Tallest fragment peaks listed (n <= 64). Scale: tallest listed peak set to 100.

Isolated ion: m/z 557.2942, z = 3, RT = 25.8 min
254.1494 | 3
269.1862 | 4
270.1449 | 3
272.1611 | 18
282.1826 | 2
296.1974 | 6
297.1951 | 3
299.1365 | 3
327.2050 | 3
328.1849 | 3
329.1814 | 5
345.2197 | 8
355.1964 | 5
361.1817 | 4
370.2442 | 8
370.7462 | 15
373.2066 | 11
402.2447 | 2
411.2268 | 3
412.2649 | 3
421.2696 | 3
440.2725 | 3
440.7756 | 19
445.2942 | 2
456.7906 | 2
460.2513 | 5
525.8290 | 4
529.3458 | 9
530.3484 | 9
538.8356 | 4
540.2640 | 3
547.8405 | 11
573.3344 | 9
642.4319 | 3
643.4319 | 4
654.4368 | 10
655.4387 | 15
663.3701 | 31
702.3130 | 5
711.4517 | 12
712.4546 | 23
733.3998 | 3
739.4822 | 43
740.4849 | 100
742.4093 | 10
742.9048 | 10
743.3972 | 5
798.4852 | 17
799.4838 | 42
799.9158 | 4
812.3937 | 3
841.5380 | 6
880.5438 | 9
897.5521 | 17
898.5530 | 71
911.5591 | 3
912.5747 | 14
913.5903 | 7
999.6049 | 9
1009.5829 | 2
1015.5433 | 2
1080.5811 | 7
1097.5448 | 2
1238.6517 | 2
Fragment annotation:
* 361.1817 = y_3
* 460.2513 = y_4
* 573.3344 = y_5
* 663.3701 = y_11²⁺
* 742.4093 = y_13²⁺
* 799.9158 = y_14²⁺
* 812.3937 = b_8
* 1097.5448 = b_10
* 733.3998 = y_13-H2O²⁺
* 540.2640 = b_10-H2O²⁺
* 742.9048 = y_13²⁺ M+1
Putative peptide: ADGTPVRDWVLVDAR [strong, 90%]
Modifications: none
Chemical formula: C73H116N22O23
Calculated mass: 1668.8584 Da
Matched intensity: 12%
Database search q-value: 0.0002
Observed mass: 1668.861 Da
Likely interfering peptide: TLGTPIAAIVR/2 at m/z 556.35, with b_3 272.1611, b_4 373.2066, y_5 529.3458, y_6 642.4319, y_7 739.4822, y_9 897.5521

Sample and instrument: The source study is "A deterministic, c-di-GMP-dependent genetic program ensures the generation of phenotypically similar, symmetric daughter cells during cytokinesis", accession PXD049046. The biological source of the sample is Myxococcus xanthus. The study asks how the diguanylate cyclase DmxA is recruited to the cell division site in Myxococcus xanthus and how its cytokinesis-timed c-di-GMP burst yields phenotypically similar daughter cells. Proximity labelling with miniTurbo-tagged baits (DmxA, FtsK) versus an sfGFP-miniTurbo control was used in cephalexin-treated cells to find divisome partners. Recorded for this sample: material: cells; treatment: biotin 100 µM and cephalexin 35 µg/ml; time: 4 h; medium: 1% CTT liquid medium; extract: streptavidin enrichment of biotinylated proteins, on-bead tryptic digest. The proteins had been digested by trypsin. The fragmentation method was HCD, and the measurements were made on Orbitrap Exploris 480.